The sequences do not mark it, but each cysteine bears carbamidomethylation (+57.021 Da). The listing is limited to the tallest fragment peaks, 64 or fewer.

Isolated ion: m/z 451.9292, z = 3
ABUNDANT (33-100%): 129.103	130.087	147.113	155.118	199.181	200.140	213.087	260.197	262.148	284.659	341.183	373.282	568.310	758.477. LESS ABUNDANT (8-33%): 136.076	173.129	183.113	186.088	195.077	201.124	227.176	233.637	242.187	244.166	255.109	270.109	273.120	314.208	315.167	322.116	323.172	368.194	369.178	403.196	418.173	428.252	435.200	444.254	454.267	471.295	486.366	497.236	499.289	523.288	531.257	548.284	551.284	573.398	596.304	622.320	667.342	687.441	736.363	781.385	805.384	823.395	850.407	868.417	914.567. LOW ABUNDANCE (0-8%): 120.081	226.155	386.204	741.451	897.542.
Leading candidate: N[+0.9840]FKFKDSLLLK (0.99)
Elemental formula: C65H104N14O17
Labelled peaks: {"imm F": 120.081, "y1-18": 129.103, "y1-17": 130.087, "y1": 147.113, "y2-18": 242.187, "y2": 260.197, "int. SLL": 314.208, "y3": 373.282, "y4": 486.366, "y5": 573.398, "b6": 781.385, "b7-18": 850.407, "b7": 868.417}

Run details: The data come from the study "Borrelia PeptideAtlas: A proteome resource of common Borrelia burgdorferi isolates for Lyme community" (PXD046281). Organism: Borreliella burgdorferi. The sample: run type: fraction series; strain: B31-5A4; extract: total proteome, high pH reversed-phase fractionation; fraction: fraction 8.